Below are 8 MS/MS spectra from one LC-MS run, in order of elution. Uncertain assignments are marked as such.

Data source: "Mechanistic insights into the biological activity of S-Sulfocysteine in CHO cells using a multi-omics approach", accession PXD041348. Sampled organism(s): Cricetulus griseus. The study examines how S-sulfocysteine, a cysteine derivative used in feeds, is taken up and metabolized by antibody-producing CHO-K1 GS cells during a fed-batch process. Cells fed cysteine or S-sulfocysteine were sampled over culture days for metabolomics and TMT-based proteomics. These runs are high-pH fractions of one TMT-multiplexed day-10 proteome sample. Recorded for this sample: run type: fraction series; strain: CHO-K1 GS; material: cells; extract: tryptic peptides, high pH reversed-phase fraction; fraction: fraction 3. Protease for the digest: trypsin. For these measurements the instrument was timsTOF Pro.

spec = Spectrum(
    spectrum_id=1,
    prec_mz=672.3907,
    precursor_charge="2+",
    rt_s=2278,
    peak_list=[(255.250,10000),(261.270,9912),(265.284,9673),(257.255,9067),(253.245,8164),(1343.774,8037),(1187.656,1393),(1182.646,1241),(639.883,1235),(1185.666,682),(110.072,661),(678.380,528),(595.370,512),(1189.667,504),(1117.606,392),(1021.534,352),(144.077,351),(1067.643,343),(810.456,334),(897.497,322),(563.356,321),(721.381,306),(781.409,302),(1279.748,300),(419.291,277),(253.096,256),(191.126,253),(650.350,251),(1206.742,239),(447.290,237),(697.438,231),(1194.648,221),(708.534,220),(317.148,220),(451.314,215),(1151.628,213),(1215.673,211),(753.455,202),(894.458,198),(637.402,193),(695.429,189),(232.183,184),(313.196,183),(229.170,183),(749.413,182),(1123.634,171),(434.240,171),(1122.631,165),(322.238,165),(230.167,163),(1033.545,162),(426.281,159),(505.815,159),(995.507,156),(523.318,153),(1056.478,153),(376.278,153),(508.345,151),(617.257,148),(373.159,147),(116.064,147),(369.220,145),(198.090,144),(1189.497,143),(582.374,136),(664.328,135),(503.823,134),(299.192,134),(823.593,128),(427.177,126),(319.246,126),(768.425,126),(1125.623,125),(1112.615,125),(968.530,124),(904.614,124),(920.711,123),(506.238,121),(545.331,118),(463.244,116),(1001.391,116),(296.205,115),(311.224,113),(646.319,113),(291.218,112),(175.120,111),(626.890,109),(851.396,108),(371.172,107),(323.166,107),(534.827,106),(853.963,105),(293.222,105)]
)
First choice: [+304.2071]-AASGSASGK[+304.2071], probability 0.90
Modified residues: a TMTpro tag on the N-terminus and a TMTpro tag on K9
Matched intensity: 15%
Source protein: Replication termination factor 2 (Rtf2, G3HBL4)
Species: Cricetulus griseus
Order taken from the database: none
Peaks accounted for: 451.314 [y1], 508.345 [y2], 595.370 [y3], 753.455 [y5], 810.456 [y6], 897.497 [y7], 968.530 [y8], 447.290 [b2], 678.380 [b5], 749.413 [b6], 419.291 [a2], 1343.774 [precursor]

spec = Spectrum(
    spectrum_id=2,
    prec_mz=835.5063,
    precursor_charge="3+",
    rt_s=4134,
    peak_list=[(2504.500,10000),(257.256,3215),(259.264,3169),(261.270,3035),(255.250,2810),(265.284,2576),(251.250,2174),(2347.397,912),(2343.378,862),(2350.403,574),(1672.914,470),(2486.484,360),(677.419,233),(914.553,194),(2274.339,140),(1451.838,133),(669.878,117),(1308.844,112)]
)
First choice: [+304.2071]-TVK[+304.2071]EEAEK[+304.2071]PEK[+304.2071], probability 0.60; or none of these, probability 0.40
Peaks accounted for: 677.419 [y3], 914.553 [b8++], 2504.500 [precursor]

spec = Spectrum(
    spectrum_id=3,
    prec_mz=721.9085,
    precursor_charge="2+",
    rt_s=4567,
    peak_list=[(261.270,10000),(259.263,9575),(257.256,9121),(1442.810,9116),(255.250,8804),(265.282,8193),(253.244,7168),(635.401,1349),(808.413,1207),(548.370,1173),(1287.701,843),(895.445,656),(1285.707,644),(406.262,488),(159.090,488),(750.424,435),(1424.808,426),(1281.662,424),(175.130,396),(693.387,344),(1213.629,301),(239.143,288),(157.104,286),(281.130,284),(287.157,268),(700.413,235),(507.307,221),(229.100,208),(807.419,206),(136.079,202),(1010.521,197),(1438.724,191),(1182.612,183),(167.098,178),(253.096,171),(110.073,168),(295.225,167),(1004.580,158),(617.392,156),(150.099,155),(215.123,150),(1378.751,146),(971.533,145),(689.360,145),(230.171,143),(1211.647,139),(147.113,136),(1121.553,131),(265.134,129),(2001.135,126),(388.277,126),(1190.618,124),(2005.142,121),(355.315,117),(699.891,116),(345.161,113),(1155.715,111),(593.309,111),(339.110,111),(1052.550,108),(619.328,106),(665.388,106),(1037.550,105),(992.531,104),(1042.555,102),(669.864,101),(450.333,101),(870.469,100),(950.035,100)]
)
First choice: [+304.2071]-TTWDSPK[+304.2071], probability 0.90
Modified residues: a TMTpro tag on the N-terminus and a TMTpro tag on K7
Matched intensity: 20%
Order taken from the database: P6-K7
Peaks accounted for: 548.370 [y2], 635.401 [y3], 750.424 [y4], 1037.550 [y6], 406.262 [b1], 507.307 [b2], 693.387 [b3], 808.413 [b4], 895.445 [b5], 617.392 [y3-H2O], 665.388 [a3], 1442.810 [precursor], 159.090 [immonium W]

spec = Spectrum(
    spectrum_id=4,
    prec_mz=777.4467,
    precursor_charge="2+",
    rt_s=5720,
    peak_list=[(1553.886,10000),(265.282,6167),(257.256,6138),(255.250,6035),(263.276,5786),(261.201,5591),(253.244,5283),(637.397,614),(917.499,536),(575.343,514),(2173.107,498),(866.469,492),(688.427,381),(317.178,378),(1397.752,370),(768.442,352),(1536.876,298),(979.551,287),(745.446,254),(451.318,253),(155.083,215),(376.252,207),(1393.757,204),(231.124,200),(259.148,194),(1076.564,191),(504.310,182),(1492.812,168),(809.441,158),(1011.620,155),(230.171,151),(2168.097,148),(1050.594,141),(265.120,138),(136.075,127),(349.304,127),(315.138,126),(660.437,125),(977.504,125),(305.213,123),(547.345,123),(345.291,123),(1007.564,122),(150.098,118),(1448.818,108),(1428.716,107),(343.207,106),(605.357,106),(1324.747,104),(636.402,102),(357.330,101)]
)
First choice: [+304.2071]-AQALGGDWK[+304.2071], probability 0.90
Modified residues: a TMTpro tag on the N-terminus and a TMTpro tag on K9
Matched intensity: 27%
Source protein: Polynucleotide 5'-hydroxyl-kinase NOL9 (A0A8C2QN95)
Species: Cricetulus griseus
Order taken from the database: G6-D7
Peaks accounted for: 451.318 [y1], 637.397 [y2], 809.441 [y4], 866.469 [y5], 979.551 [y6], 1050.594 [y7], 376.252 [b1], 504.310 [b2], 575.343 [b3], 688.427 [b4], 745.446 [b5], 917.499 [b7], 547.345 [a3], 660.437 [a4], 768.442 [precursor-H2O++], 1553.886 [precursor], 305.213 [cleaved tag]

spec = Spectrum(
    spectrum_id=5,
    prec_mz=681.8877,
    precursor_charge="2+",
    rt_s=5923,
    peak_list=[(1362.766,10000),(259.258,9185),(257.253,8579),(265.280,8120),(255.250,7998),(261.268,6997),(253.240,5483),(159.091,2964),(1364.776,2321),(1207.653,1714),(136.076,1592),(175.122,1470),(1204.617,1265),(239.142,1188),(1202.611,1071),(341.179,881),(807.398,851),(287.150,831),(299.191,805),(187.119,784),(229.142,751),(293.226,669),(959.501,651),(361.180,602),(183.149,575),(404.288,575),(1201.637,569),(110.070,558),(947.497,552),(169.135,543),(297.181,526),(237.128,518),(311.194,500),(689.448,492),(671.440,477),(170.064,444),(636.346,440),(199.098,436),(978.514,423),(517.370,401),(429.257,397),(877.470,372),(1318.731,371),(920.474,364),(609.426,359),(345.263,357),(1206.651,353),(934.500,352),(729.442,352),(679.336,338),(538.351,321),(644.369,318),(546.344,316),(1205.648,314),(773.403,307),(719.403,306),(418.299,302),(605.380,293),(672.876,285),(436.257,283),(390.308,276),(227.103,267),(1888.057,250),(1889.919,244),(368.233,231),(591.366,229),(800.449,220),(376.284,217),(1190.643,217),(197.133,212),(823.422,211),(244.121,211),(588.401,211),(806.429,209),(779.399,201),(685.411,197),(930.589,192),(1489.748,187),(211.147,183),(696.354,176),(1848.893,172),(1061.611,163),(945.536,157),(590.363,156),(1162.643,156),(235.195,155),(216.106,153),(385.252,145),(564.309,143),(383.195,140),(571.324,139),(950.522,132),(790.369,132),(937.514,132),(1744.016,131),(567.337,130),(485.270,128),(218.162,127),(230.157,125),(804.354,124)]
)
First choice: [+304.2071]-VWESATPLR, probability 0.90
Modified residues: a TMTpro tag on the N-terminus
Matched intensity: 19%
Order taken from the database: P7-L8
Peaks accounted for: 175.122 [y1], 385.252 [y3], 644.369 [y6], 773.403 [y7], 959.501 [y8], 404.288 [b1], 590.363 [b2], 719.403 [b3], 806.429 [b4], 877.470 [b5], 978.514 [b6], 368.233 [y3-NH3], 376.284 [a1], 950.522 [a6], 672.876 [precursor-H2O++], 1362.766 [precursor], 159.091 [immonium W]

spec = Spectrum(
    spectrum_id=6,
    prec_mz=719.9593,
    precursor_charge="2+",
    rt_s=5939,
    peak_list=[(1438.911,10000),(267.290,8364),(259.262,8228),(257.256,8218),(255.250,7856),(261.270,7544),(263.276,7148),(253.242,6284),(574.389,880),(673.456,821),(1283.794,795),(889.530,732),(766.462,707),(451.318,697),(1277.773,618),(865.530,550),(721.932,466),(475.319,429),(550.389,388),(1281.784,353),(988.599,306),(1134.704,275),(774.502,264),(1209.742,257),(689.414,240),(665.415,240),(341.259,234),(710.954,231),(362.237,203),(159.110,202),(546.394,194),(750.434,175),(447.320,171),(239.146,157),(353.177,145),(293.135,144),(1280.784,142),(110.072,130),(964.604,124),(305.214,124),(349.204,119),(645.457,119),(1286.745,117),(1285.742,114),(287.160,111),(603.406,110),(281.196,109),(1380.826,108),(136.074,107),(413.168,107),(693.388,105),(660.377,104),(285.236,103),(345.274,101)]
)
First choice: [+304.2071]-GLVVTDVK[+304.2071], probability 0.90
Modified residues: a TMTpro tag on the N-terminus and a TMTpro tag on K8
Matched intensity: 22%
Order taken from the database: none
Peaks accounted for: 451.318 [y1], 550.389 [y2], 665.415 [y3], 766.462 [y4], 865.530 [y5], 964.604 [y6], 362.237 [b1], 475.319 [b2], 574.389 [b3], 673.456 [b4], 774.502 [b5], 889.530 [b6], 988.599 [b7], 447.320 [a2], 546.394 [a3], 645.457 [a4], 710.954 [precursor-H2O++], 1438.911 [precursor], 305.214 [cleaved tag]

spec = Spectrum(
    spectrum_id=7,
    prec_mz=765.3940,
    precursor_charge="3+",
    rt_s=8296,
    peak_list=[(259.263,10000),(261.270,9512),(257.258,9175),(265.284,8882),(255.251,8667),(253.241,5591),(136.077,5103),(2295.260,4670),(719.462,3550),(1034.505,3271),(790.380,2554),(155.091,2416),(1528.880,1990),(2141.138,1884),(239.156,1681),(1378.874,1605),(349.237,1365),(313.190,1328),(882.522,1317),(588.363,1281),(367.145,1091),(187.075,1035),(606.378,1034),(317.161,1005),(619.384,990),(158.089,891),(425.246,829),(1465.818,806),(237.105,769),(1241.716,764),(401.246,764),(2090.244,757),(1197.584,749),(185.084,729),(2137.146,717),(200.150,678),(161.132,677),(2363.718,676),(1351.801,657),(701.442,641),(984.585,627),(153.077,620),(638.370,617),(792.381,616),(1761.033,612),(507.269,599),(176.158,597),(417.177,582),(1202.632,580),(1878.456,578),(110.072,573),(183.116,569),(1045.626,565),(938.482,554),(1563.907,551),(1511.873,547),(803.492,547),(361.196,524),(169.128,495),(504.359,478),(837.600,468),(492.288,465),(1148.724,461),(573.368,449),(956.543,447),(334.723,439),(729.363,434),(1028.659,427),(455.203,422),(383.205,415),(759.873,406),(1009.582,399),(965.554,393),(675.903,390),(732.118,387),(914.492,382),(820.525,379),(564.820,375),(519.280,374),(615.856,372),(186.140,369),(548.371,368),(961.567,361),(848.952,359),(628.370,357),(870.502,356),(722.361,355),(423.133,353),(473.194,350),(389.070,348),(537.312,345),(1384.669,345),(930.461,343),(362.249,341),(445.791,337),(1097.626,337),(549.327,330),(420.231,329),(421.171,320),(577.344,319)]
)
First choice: [+304.2071]-TVTLYTNYPFPGEAFNR, probability 0.90
Modified residues: a TMTpro tag on the N-terminus
Matched intensity: 16%
Source protein: Glycogen debranching enzyme (Agl, A0A9J7F591)
Species: Cricetulus griseus
Order taken from the database: T1-T3, T6-N7, P9-F10, P11-E13, A14-R17
Peaks accounted for: 507.269 [y4], 790.380 [y7], 1034.505 [y9], 1197.584 [y10], 606.378 [b3], 719.462 [b4], 882.522 [b5], 1097.626 [b7], 588.363 [b3-H2O], 701.442 [b4-H2O], 965.554 [b6-H2O], 136.077 [immonium Y]

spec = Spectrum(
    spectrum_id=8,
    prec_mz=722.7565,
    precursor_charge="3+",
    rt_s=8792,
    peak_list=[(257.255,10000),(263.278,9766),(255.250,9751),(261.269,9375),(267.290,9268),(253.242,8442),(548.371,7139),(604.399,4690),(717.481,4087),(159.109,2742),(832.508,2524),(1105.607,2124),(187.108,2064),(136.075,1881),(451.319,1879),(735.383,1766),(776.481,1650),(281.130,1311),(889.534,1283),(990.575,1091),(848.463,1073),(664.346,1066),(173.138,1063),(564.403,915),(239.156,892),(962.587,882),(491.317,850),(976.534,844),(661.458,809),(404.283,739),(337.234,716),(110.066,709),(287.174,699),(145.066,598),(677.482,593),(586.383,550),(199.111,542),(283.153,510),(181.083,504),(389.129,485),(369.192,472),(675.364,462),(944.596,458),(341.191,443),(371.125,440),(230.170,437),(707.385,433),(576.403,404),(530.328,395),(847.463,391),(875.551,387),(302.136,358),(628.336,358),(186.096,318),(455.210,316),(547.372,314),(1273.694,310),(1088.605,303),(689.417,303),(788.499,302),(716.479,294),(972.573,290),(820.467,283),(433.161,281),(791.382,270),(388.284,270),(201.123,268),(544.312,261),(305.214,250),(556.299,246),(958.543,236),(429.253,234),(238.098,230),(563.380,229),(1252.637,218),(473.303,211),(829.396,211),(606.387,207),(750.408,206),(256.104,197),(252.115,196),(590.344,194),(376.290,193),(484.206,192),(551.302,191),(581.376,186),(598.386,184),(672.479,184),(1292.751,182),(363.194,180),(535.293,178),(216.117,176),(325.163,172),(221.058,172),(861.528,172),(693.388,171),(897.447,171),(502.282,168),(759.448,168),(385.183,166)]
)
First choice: [+304.2071]-VSLLDGTDVSVDLPK[+304.2071], probability 0.99
Modified residues: a TMTpro tag on the N-terminus and a TMTpro tag on K15
Matched intensity: 27%
Order taken from the database: none
Peaks accounted for: 451.319 [y1], 548.371 [y2], 661.458 [y3], 776.481 [y4], 875.551 [y5], 962.587 [y6], 404.283 [b1], 491.317 [b2], 604.399 [b3], 717.481 [b4], 832.508 [b5], 889.534 [b6], 990.575 [b7], 1105.607 [b8], 759.448 [y4-NH3], 473.303 [b2-H2O], 586.383 [b3-H2O], 972.573 [b7-H2O], 1273.694 [b10-H2O], 376.290 [a1], 576.403 [a3], 302.136 [int. DVS], 389.129 [int. DGTD], 305.214 [cleaved tag]